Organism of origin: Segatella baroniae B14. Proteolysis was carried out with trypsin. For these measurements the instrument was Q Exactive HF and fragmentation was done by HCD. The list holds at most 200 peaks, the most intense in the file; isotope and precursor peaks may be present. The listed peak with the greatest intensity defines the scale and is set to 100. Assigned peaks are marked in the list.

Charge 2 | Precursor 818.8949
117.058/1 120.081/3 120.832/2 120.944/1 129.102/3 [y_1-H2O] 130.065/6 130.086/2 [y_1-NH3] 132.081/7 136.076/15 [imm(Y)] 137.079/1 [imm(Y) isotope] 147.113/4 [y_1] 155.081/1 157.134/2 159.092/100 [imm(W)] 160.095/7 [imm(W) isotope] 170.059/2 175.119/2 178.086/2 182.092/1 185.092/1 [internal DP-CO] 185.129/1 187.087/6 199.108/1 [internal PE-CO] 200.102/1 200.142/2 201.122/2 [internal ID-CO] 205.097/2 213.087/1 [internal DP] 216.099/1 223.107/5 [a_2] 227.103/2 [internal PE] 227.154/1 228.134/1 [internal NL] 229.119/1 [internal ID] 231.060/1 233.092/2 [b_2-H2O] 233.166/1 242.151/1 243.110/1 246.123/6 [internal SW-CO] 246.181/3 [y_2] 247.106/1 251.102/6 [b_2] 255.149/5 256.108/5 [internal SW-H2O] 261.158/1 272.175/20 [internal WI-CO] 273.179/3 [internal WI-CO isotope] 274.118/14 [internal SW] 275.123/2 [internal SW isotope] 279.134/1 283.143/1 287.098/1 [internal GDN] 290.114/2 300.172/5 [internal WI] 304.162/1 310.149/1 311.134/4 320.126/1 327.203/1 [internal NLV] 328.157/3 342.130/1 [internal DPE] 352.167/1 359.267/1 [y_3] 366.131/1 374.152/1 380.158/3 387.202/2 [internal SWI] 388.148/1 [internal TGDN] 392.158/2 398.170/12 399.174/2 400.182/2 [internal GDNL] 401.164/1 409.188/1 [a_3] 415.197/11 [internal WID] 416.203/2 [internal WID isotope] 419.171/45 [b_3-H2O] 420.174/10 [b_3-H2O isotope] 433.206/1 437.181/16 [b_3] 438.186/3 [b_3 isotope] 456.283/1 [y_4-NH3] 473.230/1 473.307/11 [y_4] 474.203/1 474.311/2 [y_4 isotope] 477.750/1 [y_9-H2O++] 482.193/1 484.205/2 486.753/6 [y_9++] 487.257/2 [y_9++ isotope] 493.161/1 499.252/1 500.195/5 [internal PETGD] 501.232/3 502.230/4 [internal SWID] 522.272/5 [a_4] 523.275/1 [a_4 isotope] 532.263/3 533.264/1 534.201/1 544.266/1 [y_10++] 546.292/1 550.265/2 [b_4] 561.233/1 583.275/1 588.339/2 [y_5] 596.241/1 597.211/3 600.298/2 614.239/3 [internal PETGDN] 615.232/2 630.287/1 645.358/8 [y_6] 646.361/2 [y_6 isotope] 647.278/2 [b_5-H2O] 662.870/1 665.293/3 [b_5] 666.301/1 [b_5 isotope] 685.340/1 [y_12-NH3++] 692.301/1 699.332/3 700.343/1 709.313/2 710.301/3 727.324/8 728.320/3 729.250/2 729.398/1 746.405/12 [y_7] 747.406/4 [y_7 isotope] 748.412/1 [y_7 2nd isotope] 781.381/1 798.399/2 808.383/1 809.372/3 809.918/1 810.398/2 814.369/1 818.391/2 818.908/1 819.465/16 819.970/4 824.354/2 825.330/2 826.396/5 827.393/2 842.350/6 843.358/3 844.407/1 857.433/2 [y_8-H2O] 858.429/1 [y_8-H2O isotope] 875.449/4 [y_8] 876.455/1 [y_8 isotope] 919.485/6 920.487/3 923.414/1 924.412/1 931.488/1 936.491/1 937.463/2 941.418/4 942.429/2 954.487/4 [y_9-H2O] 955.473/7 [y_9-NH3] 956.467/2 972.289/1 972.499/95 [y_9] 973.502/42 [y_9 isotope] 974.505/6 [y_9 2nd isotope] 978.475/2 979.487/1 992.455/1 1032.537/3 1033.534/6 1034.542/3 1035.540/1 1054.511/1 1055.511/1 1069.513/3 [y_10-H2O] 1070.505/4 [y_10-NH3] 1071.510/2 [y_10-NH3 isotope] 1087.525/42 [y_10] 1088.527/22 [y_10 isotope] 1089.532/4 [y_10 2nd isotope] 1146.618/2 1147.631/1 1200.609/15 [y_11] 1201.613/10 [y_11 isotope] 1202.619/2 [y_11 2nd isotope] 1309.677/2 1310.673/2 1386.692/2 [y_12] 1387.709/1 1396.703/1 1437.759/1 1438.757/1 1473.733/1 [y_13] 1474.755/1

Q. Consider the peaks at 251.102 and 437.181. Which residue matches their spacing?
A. Gap: 186.079 | Match: tryptophan (W) | Residue mass: 186.079

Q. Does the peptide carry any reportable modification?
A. None.

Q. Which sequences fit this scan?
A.
1. YSWIDPETGDNLVK (firm, 99%)